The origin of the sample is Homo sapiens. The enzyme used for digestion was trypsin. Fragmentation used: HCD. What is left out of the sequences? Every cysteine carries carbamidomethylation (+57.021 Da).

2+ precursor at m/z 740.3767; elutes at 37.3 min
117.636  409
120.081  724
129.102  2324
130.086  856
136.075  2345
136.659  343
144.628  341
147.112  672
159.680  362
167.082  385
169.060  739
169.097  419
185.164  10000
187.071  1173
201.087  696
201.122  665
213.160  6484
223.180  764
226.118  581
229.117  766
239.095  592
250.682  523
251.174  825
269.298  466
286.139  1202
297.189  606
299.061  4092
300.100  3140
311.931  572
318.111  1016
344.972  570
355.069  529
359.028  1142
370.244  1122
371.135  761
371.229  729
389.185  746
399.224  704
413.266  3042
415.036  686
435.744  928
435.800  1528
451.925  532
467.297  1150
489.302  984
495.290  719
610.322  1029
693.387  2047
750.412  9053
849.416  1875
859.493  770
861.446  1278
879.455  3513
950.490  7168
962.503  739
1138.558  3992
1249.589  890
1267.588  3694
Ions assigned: y_1 147.112 | y_4 489.302 | y_6 693.387 | y_7 750.412 | y_8 879.455 | y_9 950.490 | y_11 1138.558 | y_12 1267.588 | b_2 213.160 | b_4 399.224 | y_1-H2O 129.102 | y_1-NH3 130.086 | y_3-H2O 370.244 | y_3-NH3 371.229 | y_8-H2O 861.446 | y_12-H2O 1249.589 | a_2 185.164 | int. EG-H2O 169.060 | int. EG 187.071 | int. AE 201.087 | int. VE-CO 201.122 | int. VE 229.117 | int. VEG 286.139 | int. EGM-H2O 300.100 | int. EGM 318.111 | imm(F) 120.081
Best candidate: IVEGMAEGGFTQIK - 99%
Molecular formula: C65H106N16O21S
Error: -3.4 ppm
Intensity explained: 68%